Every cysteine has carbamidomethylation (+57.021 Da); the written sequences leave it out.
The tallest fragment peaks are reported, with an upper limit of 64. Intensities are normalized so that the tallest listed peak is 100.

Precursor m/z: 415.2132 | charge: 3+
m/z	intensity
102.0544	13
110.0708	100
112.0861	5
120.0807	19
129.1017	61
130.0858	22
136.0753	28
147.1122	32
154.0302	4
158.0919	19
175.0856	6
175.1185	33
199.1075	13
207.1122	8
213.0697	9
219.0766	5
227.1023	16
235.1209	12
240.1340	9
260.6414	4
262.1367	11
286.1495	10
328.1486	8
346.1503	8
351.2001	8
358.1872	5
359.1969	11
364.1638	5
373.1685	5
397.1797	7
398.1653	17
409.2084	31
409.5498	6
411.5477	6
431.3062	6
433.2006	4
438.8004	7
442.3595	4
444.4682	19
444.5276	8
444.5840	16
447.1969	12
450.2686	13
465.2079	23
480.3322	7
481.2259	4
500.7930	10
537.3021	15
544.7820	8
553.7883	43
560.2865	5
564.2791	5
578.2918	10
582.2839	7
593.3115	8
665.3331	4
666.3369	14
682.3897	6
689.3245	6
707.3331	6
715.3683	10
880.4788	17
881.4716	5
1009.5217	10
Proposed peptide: HPETLEKFDK
Assignment confidence: 99%
Modified residues: none; Precursor mass error: -5.4 ppm; Explained intensity: 61%; Bonds covered: 9 of 9; Protein match: Myoglobin (MB, P02144); Location: 37-46
Peak assignments: 110.0708 is imm H; 129.1017 is y1-H2O; 553.7883 is y9(2+); 147.1122 is y1; 409.2084 is y3; 465.2079 is b4; 130.0858 is y1-NH3; 120.0807 is imm F; 880.4788 is y7; 227.1023 is internal PE; 537.3021 is y4; 666.3369 is y5; 199.1075 is internal PE-CO; 102.0544 is imm E; 447.1969 is b4-H2O; 235.1209 is b2; 262.1367 is y2; 578.2918 is b5; 1009.5217 is y8; 328.1486 is internal PET; 346.1503 is b3-H2O; 544.7820 is y9-H2O(2+); 707.3331 is b6; 689.3245 is b6-H2O; 560.2865 is b5-H2O; 364.1638 is b3; 260.6414 is y4-NH3(2+)

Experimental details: Sample species: Homo sapiens. Which fragmentation method? HCD.